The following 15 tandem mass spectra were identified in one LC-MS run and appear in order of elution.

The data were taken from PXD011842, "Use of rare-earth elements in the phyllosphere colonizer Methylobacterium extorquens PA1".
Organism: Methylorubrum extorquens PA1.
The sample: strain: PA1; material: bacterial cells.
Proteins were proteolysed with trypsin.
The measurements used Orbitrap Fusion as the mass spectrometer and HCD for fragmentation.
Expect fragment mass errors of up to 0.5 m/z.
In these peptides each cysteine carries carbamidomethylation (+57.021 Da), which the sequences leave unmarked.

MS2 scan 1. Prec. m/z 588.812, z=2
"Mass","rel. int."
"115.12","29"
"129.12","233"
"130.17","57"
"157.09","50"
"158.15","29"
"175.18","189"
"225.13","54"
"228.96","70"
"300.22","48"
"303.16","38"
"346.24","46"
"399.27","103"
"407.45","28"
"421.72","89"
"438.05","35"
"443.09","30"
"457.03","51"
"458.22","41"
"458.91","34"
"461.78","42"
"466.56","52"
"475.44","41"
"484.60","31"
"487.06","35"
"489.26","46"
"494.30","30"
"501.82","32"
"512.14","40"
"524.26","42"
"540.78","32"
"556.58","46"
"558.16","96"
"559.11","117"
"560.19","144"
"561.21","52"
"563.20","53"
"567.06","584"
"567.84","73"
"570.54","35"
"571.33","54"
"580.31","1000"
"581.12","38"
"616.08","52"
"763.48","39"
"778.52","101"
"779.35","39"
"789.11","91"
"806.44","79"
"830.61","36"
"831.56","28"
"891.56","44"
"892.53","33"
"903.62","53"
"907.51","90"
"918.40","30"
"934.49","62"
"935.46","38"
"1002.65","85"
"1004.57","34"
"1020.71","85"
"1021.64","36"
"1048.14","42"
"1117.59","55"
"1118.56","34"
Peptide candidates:
1. RIEAMTGTAAR: near certain, 99%
Marked peaks: a1 = 129.12, y1 = 175.18, y3-NH3 = 300.22, b3 = 399.27, y5 = 475.44, y8 = 778.52, y8 iso1 = 779.35, y9 = 907.51, b10 = 1002.65, y10 = 1020.71, y10 iso1 = 1021.64

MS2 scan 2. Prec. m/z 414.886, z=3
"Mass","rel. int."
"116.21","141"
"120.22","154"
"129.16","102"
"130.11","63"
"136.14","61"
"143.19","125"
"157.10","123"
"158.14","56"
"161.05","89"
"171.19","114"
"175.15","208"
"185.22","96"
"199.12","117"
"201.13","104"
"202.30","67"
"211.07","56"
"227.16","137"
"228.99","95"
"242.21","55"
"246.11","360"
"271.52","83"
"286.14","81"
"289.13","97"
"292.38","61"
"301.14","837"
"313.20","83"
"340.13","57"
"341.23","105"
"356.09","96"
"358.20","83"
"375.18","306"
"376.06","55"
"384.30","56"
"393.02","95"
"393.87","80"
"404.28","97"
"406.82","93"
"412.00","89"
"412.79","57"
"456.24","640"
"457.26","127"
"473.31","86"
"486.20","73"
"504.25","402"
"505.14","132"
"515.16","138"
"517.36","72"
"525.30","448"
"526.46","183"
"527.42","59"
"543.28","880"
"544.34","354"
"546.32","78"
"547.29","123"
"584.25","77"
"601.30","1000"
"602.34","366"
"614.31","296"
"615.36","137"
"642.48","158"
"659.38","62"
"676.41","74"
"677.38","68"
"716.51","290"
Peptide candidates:
1. RALDSVPEEAR: near certain, 99%
Marked peaks: a1 = 129.16, y1-H2O = 157.10, b3^2+ = 171.19, y1 = 175.15, b2-NH3 = 211.07, y2 = 246.11, y5^2+ = 301.14, b3 = 341.23, y3-NH3 = 358.20, y3 = 375.18, y3 iso1 = 376.06, b4 = 456.24, b4 iso1 = 457.26, y4-H2O = 486.20, y4 = 504.25, y4 iso1 = 505.14, b5-H2O = 525.30, b5-H2O iso1 = 526.46, b5 = 543.28, b5 iso1 = 544.34, y5-NH3 = 584.25, y5 = 601.30, y5 iso1 = 602.34, b6 = 642.48

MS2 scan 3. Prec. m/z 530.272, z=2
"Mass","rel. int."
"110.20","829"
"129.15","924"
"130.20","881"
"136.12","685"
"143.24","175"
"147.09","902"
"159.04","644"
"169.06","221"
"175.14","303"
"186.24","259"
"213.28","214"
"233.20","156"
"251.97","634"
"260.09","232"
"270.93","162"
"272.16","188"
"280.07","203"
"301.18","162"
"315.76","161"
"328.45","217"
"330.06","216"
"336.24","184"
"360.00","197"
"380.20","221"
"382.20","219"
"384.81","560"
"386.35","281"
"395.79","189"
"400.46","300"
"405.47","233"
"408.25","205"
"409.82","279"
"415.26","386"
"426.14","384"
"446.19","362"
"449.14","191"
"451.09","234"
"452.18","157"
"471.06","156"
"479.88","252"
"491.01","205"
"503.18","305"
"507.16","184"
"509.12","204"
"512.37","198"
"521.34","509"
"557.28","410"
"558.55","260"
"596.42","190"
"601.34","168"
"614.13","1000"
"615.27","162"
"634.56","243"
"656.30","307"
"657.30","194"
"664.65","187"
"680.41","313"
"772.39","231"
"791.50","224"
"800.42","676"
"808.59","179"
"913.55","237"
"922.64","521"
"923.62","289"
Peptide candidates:
1. HNQAYWLK: near certain, 99%
Marked peaks: y1-H2O = 129.15, Imm-Y = 136.12, y1 = 147.09, Imm-W = 159.04, b2 = 251.97, y2 = 260.09, b3 = 380.20, y3 = 446.19, b4 = 451.09, p-H2O^2+ = 521.34, b5 = 614.13, b5 iso1 = 615.27, y5 = 680.41, b6 = 800.42, y6 = 808.59, b7 = 913.55, y7 = 922.64, y7 iso1 = 923.62

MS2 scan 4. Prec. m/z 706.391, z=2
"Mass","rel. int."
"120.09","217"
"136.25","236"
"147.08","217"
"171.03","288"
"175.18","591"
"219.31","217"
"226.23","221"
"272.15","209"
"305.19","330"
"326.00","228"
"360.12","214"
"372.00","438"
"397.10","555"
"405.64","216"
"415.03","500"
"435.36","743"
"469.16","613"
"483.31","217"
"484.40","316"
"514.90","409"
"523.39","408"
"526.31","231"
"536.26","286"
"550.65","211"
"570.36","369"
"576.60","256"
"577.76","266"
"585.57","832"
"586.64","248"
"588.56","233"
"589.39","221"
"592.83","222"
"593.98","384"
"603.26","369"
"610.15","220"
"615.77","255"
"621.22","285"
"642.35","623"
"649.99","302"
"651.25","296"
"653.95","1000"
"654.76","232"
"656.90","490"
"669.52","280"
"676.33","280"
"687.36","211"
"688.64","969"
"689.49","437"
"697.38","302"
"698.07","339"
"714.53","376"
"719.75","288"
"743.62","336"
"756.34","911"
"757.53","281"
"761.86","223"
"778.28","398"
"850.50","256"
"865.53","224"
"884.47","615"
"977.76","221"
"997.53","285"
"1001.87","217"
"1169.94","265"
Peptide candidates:
1. LETALKSEAPPGAK: near certain, 99%
Marked peaks: y1 = 147.08, b3-H2O = 326.00, y4 = 372.00, b4-H2O = 397.10, b4 = 415.03, y5 = 469.16, y12^2+ = 585.57, y13^2+ = 649.99, y7-H2O = 651.25, y7 = 669.52, p-H2O^2+ = 697.38, y8 = 756.34, y8 iso1 = 757.53, y9 = 884.47, y10 = 997.53

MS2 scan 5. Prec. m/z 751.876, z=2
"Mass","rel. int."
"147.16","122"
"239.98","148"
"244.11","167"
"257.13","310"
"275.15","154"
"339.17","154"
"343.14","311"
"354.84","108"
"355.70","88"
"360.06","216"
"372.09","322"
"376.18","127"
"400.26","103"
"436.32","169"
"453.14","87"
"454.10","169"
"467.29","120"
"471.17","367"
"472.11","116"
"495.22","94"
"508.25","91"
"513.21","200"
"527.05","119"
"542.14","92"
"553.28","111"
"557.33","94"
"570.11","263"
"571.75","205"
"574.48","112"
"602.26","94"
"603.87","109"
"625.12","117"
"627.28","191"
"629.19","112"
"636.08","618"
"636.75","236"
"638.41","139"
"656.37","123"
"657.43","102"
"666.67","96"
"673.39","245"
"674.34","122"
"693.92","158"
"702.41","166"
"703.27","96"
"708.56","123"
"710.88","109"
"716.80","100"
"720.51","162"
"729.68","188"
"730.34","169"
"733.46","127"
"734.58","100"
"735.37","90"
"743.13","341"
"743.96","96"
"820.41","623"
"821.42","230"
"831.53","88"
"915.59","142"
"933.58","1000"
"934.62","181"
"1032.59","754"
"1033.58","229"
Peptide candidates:
1. VDQQVIFCHTGAK: near certain, 99%
Marked peaks: y1 = 147.16, y3-H2O = 257.13, y3 = 275.15, b3 = 343.14, y4 = 376.18, b4-H2O = 453.14, b4-NH3 = 454.10, y8^2+ = 467.29, b4 = 471.17, b4 iso1 = 472.11, y5 = 513.21, b5-NH3 = 553.28, b5 = 570.11, y11-H2O^2+ = 636.08, y6 = 673.39, y6 iso1 = 674.34, y12^2+ = 702.41, p-H2O^2+ = 743.13, y7 = 820.41, y7 iso1 = 821.42, y8 = 933.58, y8 iso1 = 934.62, y9 = 1032.59, y9 iso1 = 1033.58

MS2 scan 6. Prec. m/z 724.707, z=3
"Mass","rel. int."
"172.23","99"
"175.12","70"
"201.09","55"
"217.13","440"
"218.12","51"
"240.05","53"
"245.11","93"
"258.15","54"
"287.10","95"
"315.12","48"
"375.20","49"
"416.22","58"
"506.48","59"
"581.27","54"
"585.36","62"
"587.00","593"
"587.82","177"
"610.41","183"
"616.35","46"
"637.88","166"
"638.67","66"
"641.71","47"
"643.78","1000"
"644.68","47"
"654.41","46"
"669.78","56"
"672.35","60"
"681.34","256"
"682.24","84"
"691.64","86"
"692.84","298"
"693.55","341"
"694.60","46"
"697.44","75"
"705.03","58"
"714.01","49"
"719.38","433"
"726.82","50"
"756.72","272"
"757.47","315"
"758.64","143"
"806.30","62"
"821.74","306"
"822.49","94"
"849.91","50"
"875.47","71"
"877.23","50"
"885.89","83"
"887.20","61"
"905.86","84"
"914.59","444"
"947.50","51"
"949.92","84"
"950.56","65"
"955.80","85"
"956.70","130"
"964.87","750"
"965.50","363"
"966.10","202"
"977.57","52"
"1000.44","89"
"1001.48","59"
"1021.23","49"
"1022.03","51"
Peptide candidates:
1. MITGQEKPDGGRIEVGETVR: near certain, 99%
Marked peaks: y1 = 175.12, a2 = 217.13, b2 = 245.11, y3 = 375.20, y11^2+ = 587.00, y19^3+ = 681.34, y13^2+ or b13^2+ = 692.84, y14^2+ or b14^2+ = 756.72, y15^2+ = 821.74, y16^2+ = 885.89, b18^2+ = 949.92, y18^2+ = 964.87, b9 = 1000.44, b9 iso1 = 1001.48, y19^2+ = 1021.23

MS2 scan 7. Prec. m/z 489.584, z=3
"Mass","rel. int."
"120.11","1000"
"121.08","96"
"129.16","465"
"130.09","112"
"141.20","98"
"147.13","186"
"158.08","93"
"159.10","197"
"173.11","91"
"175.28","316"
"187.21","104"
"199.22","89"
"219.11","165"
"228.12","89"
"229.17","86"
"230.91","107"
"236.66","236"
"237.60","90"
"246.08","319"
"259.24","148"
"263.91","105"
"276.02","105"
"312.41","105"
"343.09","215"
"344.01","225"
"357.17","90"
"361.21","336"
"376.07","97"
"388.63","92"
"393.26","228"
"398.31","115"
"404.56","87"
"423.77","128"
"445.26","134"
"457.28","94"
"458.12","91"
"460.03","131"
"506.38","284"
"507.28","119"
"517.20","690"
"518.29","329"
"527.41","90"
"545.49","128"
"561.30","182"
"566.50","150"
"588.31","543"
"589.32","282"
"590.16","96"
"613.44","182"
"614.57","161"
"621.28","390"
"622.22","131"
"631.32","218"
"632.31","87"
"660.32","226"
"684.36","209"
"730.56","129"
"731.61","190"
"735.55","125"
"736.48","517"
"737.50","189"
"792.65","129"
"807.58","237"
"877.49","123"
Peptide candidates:
1. VKDTTDADDLFVK: near certain, 99%
Marked peaks: Imm-F = 120.11, y1-H2O = 129.16, y1 = 147.13, b2 or y2-H2O = 228.12, y2 = 246.08, b3 = 343.09, y3 = 393.26, y7^2+ = 404.56, b8^2+ = 423.77, y4 = 506.38, y4 iso1 = 507.28, b5 = 545.49, y5 = 621.28, y5 iso1 = 622.22, b6 = 660.32, y12^2+ = 684.36, y6 = 736.48, y6 iso1 = 737.50, y7 = 807.58

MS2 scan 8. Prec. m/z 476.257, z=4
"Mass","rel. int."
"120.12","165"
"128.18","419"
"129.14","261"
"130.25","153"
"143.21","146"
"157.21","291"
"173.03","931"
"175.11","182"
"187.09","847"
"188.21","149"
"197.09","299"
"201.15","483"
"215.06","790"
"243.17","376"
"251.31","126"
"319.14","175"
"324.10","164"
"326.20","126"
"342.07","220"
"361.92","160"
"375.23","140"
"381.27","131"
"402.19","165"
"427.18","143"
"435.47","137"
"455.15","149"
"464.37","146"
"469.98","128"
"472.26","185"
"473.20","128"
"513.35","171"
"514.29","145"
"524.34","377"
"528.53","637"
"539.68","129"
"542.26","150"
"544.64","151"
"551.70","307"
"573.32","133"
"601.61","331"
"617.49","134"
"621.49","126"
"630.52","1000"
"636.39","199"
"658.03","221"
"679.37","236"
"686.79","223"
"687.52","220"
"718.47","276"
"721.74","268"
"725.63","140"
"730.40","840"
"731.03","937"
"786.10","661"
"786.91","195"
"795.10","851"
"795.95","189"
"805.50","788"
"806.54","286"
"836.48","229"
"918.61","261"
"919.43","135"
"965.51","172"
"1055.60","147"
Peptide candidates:
1. VTLESLGFHISGSGDRVK: near certain, 99%
Marked peaks: Imm-F = 120.12, a2 = 173.03, b2 = 201.15, y3 = 402.19, y10^2+ = 528.53, y11^2+ or y17^3+ = 601.61, b12^2+ or y12-H2O^2+ = 621.49, y12^2+ = 630.52, y13^2+ = 686.79, y7 = 718.47, y14^2+ = 730.40, y15^2+ = 795.10, y8 = 805.50, y8 iso1 = 806.54, y9 = 918.61, y9 iso1 = 919.43, y10 = 1055.60

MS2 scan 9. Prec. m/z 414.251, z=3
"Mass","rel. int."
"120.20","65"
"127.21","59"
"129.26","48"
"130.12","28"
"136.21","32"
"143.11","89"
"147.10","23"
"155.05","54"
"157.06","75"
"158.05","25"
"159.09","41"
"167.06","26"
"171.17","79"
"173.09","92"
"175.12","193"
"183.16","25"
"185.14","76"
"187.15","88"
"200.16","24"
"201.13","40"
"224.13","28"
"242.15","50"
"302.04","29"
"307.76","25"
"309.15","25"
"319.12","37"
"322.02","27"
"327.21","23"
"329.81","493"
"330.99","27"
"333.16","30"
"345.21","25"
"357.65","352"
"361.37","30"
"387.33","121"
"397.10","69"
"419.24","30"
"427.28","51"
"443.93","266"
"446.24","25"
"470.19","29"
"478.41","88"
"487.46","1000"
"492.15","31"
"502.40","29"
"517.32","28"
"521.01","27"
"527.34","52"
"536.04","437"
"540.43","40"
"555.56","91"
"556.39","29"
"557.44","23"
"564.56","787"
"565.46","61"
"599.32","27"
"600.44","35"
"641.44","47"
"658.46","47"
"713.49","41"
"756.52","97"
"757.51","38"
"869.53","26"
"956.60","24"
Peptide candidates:
1. LGPSIDTILRR: near certain, 99%
Marked peaks: a2 = 143.11, b2 = 171.17, y1 = 175.12, y5^2+ = 329.81, y9^3+ = 357.65, y6^2+ = 387.33, y7^2+ = 443.93, y8-H2O^2+ = 478.41, y8^2+ = 487.46, y9^2+ = 536.04, y10-H2O^2+ = 555.56, y10^2+ = 564.56, y5 = 658.46, y6-NH3 = 756.52, y6-NH3 iso1 = 757.51

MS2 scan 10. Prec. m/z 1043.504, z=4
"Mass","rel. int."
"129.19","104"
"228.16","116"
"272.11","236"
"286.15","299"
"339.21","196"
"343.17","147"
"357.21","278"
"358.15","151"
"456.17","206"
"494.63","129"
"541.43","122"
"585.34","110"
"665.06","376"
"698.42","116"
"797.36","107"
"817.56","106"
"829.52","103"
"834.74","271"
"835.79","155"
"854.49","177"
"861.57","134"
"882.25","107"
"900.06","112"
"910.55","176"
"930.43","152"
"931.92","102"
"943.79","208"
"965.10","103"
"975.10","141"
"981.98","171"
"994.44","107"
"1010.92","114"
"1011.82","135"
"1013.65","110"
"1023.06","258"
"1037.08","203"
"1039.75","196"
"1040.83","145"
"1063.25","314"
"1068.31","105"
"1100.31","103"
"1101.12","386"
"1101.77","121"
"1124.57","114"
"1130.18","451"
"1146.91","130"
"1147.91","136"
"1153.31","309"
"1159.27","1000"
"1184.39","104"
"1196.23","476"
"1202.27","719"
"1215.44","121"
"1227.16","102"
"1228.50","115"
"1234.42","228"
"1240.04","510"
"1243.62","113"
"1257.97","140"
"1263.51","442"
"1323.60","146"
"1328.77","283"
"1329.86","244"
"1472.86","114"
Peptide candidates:
1. LDGVALESSNGWNNAGTGHSALAELNYTPEDSKGNVQINK: very likely, 90%
Marked peaks: y1-H2O = 129.19, b3 = 286.15, y3-NH3 or a4 = 357.21, b5 = 456.17, y12^2+ = 665.06, b7 = 698.42, y16^2+ = 910.55, y27^3+ = 943.79, y17^2+ = 975.10, b21-H2O^2+ or y18^2+ = 1010.92, b34^3+ = 1153.31, y23^2+ = 1243.62, y12 = 1328.77, y12 iso1 = 1329.86

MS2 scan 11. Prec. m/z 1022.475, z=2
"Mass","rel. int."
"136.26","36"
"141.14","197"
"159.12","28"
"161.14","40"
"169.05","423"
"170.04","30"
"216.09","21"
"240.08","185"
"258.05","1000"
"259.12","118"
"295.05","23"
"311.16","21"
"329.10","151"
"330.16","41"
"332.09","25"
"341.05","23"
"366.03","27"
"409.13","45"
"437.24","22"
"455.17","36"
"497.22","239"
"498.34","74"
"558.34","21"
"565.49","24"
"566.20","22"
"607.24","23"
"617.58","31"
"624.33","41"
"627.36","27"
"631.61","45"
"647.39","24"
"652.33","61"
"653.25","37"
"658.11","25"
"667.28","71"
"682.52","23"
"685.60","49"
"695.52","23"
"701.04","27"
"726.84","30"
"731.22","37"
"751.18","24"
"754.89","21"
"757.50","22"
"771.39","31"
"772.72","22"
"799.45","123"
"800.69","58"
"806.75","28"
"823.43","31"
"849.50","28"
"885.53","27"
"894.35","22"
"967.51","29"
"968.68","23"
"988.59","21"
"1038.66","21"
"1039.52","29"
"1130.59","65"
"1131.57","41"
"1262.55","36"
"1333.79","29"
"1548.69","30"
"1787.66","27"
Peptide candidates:
1. AAHEGWFPAYMASQPAAPAA: near certain, 99%
Marked peaks: Imm-Y = 136.26, Imm-W = 159.12, y2 = 161.14, y3-H2O = 240.08, y3 = 258.05, y4-H2O = 311.16, y4 = 329.10, b4 = 409.13, y6 = 497.22, y6 iso1 = 498.34, y7-H2O = 607.24, a6 = 624.33, b6 = 652.33, a7 = 771.39, b7 = 799.45, b9 = 967.51, b9 iso1 = 968.68

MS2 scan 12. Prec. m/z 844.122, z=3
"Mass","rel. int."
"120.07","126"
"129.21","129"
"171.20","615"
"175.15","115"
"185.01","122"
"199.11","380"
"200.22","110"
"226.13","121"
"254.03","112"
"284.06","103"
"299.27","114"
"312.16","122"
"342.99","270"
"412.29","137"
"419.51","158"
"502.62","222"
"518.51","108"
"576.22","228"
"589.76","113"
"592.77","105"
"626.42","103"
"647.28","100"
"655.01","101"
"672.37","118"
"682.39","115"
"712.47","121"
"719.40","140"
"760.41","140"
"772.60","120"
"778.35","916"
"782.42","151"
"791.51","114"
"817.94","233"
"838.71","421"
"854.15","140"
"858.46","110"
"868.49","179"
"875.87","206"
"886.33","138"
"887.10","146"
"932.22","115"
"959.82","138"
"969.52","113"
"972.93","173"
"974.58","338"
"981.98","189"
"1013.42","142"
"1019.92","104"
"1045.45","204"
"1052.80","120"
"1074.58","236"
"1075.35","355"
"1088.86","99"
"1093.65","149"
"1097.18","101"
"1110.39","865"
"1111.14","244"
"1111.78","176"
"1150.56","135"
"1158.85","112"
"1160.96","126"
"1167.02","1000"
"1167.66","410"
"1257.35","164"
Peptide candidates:
1. VVIAGEVRGPDSVTFKDLEELTR: near certain, 99%
Marked peaks: Imm-F = 120.07, a2 = 171.20, y1 = 175.15, b2 = 199.11, b3 = 312.16, y4 or y13^3+ = 518.51, y10^2+ = 626.42, y5 = 647.28, y17^3+ = 655.01, y12^2+ = 719.40, y6 = 760.41, y21^3+ = 778.35, y15^2+ = 854.15, y7-NH3 = 858.46, b17^2+ = 886.33, y16^2+ = 932.22, y17^2+ = 981.98, y19^2+ = 1074.58, b11 = 1093.65, y20^2+ = 1110.39, y9 = 1150.56, y21^2+ = 1167.02

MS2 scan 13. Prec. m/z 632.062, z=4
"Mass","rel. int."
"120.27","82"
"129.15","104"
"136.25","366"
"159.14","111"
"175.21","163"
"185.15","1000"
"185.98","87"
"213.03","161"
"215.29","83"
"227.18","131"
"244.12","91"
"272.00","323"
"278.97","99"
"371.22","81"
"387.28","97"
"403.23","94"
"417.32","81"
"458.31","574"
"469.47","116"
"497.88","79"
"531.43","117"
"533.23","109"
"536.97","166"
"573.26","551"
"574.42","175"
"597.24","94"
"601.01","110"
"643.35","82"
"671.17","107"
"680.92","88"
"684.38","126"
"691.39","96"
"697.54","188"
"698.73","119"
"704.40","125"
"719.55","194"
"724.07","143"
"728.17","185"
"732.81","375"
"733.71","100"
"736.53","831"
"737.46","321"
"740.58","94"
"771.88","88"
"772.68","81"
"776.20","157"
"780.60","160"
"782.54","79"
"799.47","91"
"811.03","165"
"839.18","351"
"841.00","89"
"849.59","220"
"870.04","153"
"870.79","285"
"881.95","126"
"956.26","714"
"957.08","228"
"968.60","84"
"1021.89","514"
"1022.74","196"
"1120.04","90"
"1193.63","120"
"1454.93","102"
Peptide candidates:
1. IVGDVMGDFHPHGDQAIYDALVR: near certain, 99%
Marked peaks: Imm-F = 120.27, Imm-Y = 136.25, y1 = 175.21, a2 = 185.15, b2 = 213.03, y3 = 387.28, y4 = 458.31, y14^3+ = 531.43, y5 = 573.26, y5 iso1 = 574.42, y13^2+ = 728.17, y6 = 736.53, y6 iso1 = 737.46, y21^3+ = 771.88, b16^2+ = 839.18, y7 = 849.59, y15^2+ = 870.04, y17^2+ = 956.26, y18^2+ = 1021.89, y13 = 1454.93

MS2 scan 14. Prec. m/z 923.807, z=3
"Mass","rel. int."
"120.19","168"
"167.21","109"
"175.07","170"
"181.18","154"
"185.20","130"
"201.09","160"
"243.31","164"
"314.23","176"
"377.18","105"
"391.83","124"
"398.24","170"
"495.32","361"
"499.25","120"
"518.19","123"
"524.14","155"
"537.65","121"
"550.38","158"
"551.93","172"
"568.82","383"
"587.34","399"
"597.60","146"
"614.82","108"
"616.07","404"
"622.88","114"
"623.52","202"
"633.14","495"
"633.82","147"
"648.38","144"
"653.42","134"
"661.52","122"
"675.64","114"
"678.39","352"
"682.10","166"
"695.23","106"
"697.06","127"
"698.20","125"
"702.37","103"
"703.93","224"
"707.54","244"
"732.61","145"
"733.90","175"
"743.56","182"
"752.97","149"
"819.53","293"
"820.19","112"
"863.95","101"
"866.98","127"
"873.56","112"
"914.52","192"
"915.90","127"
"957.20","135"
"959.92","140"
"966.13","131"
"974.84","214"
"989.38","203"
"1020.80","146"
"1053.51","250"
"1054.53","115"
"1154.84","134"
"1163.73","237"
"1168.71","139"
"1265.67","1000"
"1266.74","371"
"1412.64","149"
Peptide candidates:
1. FRDVKDLDIVGVFPDYASAQTAWR: near certain, 99%
Marked peaks: y1 = 175.07, y2^2+ = 181.18, b8^2+ = 495.32, b4 = 518.19, b9^2+ = 551.93, y11^2+ = 633.14, y5 = 661.52, b19^3+ = 703.93, y6 = 732.61, b13^2+ = 752.97, y7 = 819.53, b8 = 989.38, y9 = 1053.51, y9 iso1 = 1054.53, y10 = 1168.71, y11 = 1265.67, y11 iso1 = 1266.74, y12 = 1412.64

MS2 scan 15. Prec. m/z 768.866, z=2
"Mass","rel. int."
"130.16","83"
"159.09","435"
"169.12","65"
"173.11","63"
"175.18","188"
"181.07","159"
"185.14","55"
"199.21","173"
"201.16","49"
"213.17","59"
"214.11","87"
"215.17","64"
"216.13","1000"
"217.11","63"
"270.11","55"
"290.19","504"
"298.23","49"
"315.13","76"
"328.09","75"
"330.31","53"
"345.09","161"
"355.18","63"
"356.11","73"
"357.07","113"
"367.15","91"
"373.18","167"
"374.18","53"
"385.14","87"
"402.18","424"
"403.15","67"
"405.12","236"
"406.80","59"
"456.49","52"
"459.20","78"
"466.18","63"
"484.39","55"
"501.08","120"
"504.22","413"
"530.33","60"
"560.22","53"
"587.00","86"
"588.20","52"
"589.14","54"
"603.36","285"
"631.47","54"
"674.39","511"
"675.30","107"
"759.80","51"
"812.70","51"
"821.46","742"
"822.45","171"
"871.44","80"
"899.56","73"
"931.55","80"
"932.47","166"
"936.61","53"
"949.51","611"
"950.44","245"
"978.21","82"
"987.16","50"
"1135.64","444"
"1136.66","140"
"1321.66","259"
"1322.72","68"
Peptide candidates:
1. SQWWQFAVVDDR: near certain, 99%
Marked peaks: Imm-W = 159.09, y1 = 175.18, b2-NH3 = 199.21, b2 = 216.13, y2 = 290.19, b3-NH3 = 385.14, b3 = 402.18, b3 iso1 = 403.15, y3 = 405.12, y4 = 504.22, a4 = 560.22, y5 = 603.36, y6 = 674.39, y6 iso1 = 675.30, p-H2O^2+ = 759.80, y7 = 821.46, y7 iso1 = 822.45, y8-H2O = 931.55, y8-NH3 = 932.47, y8 = 949.51, y8 iso1 = 950.44, y9 = 1135.64, y9 iso1 = 1136.66, y10 = 1321.66, y10 iso1 = 1322.72